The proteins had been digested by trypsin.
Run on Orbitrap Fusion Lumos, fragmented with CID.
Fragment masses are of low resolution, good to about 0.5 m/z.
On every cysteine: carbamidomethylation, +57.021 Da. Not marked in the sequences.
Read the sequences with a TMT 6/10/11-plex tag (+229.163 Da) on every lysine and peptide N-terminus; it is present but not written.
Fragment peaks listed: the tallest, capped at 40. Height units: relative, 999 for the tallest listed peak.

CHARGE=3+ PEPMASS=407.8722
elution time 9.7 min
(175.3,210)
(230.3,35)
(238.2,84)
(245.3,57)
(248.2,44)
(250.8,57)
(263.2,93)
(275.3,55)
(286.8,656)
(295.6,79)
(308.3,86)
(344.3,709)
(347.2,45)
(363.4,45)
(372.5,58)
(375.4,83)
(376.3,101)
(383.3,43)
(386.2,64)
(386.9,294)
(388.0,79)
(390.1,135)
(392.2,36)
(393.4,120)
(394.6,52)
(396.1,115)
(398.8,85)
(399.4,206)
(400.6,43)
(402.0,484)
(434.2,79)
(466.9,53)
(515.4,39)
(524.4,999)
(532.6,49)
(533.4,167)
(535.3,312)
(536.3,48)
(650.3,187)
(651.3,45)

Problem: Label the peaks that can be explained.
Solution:
ion	m/z
b8^2+	524.4
b4^2+	344.3
b3^2+	286.8
prec-H2O^3+	402.0
y5	535.3
y1	175.3
y6	650.3
y4	434.2
b7^2+	466.9
y5 13C	536.3
y3	347.2
y6 13C	651.3
y7^2+	383.3

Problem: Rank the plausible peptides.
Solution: RADDTSGDR
Estimated confidence: 0.99

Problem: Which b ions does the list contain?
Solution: b3, b4, b7 and b8.